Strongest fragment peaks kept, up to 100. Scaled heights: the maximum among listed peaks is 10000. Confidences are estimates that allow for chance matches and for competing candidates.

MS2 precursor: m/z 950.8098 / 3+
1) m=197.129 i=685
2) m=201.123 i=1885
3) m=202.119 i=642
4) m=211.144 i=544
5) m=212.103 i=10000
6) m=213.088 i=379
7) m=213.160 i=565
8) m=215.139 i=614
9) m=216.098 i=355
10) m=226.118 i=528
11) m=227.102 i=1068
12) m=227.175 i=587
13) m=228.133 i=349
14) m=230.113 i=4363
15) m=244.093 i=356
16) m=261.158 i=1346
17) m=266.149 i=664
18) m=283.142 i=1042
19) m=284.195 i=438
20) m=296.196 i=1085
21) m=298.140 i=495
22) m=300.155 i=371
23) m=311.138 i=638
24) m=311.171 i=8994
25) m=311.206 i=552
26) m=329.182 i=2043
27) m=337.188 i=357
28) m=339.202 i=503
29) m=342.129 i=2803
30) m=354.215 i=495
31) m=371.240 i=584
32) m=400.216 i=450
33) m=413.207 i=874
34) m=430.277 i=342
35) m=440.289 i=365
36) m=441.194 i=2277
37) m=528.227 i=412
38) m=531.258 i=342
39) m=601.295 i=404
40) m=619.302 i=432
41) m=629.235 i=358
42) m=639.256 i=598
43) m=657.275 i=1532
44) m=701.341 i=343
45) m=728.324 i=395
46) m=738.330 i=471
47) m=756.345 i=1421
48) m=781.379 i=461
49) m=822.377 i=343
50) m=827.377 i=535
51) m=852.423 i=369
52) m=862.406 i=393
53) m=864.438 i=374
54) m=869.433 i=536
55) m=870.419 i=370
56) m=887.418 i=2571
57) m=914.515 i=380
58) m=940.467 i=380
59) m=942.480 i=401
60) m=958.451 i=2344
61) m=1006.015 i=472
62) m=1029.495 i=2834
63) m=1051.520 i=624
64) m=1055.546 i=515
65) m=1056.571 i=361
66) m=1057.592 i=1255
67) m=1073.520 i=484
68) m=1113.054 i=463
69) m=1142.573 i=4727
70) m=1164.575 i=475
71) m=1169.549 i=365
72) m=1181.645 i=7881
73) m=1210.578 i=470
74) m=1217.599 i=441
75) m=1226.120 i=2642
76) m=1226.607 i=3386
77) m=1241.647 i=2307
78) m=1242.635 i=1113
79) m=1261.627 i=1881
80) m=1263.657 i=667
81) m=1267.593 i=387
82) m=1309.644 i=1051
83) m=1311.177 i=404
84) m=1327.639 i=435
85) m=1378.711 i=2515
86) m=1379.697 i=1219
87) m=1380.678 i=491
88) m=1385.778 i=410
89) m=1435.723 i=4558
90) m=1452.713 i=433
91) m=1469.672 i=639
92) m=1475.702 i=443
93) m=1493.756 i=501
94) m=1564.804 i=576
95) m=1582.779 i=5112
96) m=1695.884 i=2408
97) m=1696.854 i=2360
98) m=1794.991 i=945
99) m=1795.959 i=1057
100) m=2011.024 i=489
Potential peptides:
  (+57.02)-ATVAPEDVSEVIFGHVLAAGC(+57.02)GQNPVR 0.70
  another sequence or form 0.30
Neutral mass: 2849.408 Da
Peak labels: {"197.129": "internal PV", "201.123": "internal TV", "202.119": "a2", "212.103": "b2-H2O", "213.160": "internal VI", "227.102": "internal PE", "230.113": "b2", "261.158": "internal IF", "284.195": "internal VLA", "298.140": "internal APE", "311.171": "b3-H2O", "329.182": "b3", "342.129": "internal PED", "354.215": "y3-NH3", "371.240": "y3", "400.216": "b4", "528.227": "internal PEDVS", "657.275": "internal PEDVSE", "887.418": "y8", "958.451": "y9", "1006.015": "y19++", "1029.495": "y10", "1055.546": "y20++", "1113.054": "y21++", "1142.573": "y11", "1217.599": "y23-NH3++", "1226.120": "y23++", "1241.647": "y12", "1261.627": "y24++", "1311.177": "y25++", "1378.711": "y13", "1435.723": "y14", "1582.779": "y15", "1695.884": "y16", "2011.024": "y19"}

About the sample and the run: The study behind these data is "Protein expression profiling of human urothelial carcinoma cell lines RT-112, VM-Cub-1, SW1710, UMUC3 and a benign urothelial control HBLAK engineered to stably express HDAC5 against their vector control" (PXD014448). The biological source of the sample is Homo sapiens. Experimental condition: strain: RT-112; material: cultured cells; genotype: HDAC5 overexpression (lentiviral); health: urothelial carcinoma; medium: DMEM GlutaMAX with 10% fetal calf serum. Peptides were produced with trypsin as the protease. Fragment spectra were generated by HCD and measured on Q Exactive.